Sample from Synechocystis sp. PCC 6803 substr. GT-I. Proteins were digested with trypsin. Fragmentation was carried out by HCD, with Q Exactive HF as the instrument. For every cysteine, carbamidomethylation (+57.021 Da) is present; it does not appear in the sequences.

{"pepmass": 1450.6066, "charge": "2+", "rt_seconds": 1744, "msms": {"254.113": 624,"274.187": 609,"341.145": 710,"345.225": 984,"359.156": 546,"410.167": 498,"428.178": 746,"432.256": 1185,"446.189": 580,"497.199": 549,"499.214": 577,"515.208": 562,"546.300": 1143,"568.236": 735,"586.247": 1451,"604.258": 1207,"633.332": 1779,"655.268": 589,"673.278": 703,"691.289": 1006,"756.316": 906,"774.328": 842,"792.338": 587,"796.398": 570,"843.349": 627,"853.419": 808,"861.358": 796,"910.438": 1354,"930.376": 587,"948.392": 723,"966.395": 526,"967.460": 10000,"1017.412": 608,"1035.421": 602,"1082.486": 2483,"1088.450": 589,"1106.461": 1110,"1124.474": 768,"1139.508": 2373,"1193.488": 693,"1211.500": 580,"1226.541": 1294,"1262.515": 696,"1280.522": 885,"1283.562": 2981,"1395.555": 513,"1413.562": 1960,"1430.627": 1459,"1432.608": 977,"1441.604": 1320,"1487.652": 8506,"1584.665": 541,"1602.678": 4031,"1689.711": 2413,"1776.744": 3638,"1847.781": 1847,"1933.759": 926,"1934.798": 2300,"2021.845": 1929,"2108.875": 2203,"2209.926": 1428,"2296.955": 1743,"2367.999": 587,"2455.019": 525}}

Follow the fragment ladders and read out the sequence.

The precursor, m/z 1450.6066 with charge state 2+, has neutral mass 2899.199 Da.

The y ladder begins at 19.018 (water plus a proton) and is read from the C-terminus:
y2 274.187: +255.169 = maybe R + V; order not shown
y3 345.225: +71.038 = A
y4 432.256: +87.031 = S
y5 546.300: +114.044 = N
y6 633.332: +87.032 = S
y7 796.398: +163.066 = Y
y8 853.419: +57.021 = G
y9 910.438: +57.019 = G
y10 967.460: +57.022 = G
y11 1082.486: +115.026 = tentatively D
y12 1139.508: +57.022 = G
y13 1226.541: +87.033 = S
y14 1283.562: +57.021 = G
y15 1430.627: +147.065 = F
y16 1487.652: +57.025 = G
y17 1602.678: +115.026 = tentatively D
y18 1689.711: +87.033 = S
y19 1776.744: +87.033 = S
y20 1847.781: +71.037 = A
y21 1934.798: +87.017 = S
y22 2021.845: +87.047 = S
y23 2108.875: +87.030 = S
y24 2209.926: +101.051 = T
y25 2296.955: +87.029 = S
y26 2367.999: +71.044 = A
y27 2455.019: +87.020 = S
MH+ exceeds the last y ion by 445.19, corresponding to an open gap

b ions in order from the N-terminus, measured from a proton (1.007):
b ion 359.156: +358.149 = an open gap
b ion 446.189: +87.033 = S
b ion 604.258: +158.069 = maybe A + S, or G + T; order not shown
b ion 691.289: +87.031 = S
b ion 792.338: +101.049 = T
b ion 966.395: +174.057 = tentatively S + S
b ion 1124.474: +158.079 = maybe A + S, or G + T; order not shown
b ion 1211.500: +87.026 = S
b ion 1413.562: +202.062 = maybe A + M, or D + S; order not shown
b ion 1933.759: +520.197 = an open gap

Result: [gap 358.149]SSASTSSSASS[gap 115.026]GFGSG[gap 115.026]GGGYSNSA[gap 255.169], incomplete where a mass is shown.

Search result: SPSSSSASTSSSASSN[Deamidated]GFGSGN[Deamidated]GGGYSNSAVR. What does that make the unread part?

358.149 = SPSS (calculated 358.149)
115.026 = N[Deamidated] (calculated 115.027)
115.026 = N[Deamidated] (calculated 115.027)
255.169 = VR (calculated 255.170)
Whole peptide: calculated 2899.198 Da, measured 2899.199.

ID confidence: secure, 99%
Peak labels: [(967.460, "y10"), (1487.652, "y16"), (1602.678, "y17"), (1776.744, "y19"), (1283.562, "y14"), (1082.486, "y11"), (1689.711, "y18"), (1139.508, "y12"), (1934.798, "y21"), (2108.875, "y23"), (1413.562, "b16"), (2021.845, "y22"), (1847.781, "y20"), (633.332, "y6"), (2296.955, "y25"), (1430.627, "y15"), (586.247, "b7-H2O"), (2209.926, "y24"), (910.438, "y9"), (1441.604, "parent-H2O++"), (1226.541, "y13"), (604.258, "b7"), (432.256, "y4"), (546.300, "y5"), (1106.461, "b13-H2O"), (691.289, "b8"), (345.225, "y3"), (1933.759, "b22"), (1280.522, "b15-H2O"), (774.328, "b9-H2O"), (853.419, "y8"), (861.358, "b10-H2O"), (1124.474, "b13"), (428.178, "b5-H2O"), (948.392, "b11-H2O"), (341.145, "b4-H2O"), (673.278, "b8-H2O"), (1193.488, "b14-H2O"), (254.113, "b3-H2O"), (274.187, "y2"), (1035.421, "b12-H2O"), (792.338, "b9"), (2367.999, "y26"), (1211.500, "b14"), (446.189, "b5"), (796.398, "y7"), (515.208, "b6-H2O"), (359.156, "b4"), (1584.665, "y17-H2O"), (966.395, "b11"), (2455.019, "y27"), (1395.555, "b16-H2O")]